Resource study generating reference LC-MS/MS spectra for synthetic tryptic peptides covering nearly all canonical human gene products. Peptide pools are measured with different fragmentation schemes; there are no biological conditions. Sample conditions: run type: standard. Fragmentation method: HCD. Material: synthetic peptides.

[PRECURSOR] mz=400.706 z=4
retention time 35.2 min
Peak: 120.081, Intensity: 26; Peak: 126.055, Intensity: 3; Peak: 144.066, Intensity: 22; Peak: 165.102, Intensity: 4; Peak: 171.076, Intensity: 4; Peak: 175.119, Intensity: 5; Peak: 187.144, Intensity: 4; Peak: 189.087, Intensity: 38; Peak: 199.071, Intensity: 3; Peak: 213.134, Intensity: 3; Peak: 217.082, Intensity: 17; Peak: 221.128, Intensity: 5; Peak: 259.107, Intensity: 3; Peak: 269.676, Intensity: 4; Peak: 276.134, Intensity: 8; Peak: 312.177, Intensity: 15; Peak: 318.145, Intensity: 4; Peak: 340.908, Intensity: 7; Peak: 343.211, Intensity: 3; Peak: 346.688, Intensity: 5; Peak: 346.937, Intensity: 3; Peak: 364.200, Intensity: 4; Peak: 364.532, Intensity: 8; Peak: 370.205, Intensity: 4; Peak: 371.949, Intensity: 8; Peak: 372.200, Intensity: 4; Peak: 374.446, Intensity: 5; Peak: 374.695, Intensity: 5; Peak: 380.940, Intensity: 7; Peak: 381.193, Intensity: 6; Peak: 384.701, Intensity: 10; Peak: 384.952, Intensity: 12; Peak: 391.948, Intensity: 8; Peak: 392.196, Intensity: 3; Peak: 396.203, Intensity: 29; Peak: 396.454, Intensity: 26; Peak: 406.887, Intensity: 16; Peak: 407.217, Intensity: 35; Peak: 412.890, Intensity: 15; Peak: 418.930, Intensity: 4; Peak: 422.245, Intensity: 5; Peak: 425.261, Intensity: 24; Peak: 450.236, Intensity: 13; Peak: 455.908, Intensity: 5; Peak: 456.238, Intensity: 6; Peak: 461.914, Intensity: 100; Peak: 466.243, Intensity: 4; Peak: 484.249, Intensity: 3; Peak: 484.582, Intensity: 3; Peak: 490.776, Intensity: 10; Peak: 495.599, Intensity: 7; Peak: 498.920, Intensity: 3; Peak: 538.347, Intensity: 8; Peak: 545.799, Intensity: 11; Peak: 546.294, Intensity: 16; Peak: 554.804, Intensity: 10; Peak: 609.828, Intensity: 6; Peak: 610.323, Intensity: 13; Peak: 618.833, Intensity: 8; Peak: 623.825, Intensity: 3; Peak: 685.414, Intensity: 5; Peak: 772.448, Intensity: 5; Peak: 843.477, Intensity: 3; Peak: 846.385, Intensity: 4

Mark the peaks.
imm. F (120.081) | y1 (175.119) | a2 (189.087) | b2-H2O (199.071) | y3++ (213.134) | b2 (217.082) | y4++ (269.676) | int. FQ (276.134) | y2 (312.177) | y5++ (343.211) | y11++++ (346.688) | y11++++ iso1 (346.937) | y9+++ (370.205) | y12++++ (371.949) | y12++++ iso1 (372.200) | precursor-H2O++++ (396.203) | precursor-NH3++++ (396.454) | y10+++ (412.890) | y7++ (422.245) | y3 (425.261) | y11+++ (461.914) | y8++ (490.776) | y12+++ (495.599) | y4 (538.347) | y9-H2O++ (545.799) | y9-NH3++ (546.294) | y9++ (554.804) | y10-H2O++ (609.828) | y10-NH3++ (610.323) | y10++ (618.833) | y5 (685.414) | y6 (772.448) | y7 (843.477)

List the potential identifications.
DTFQQHASFLLHR, probability 99%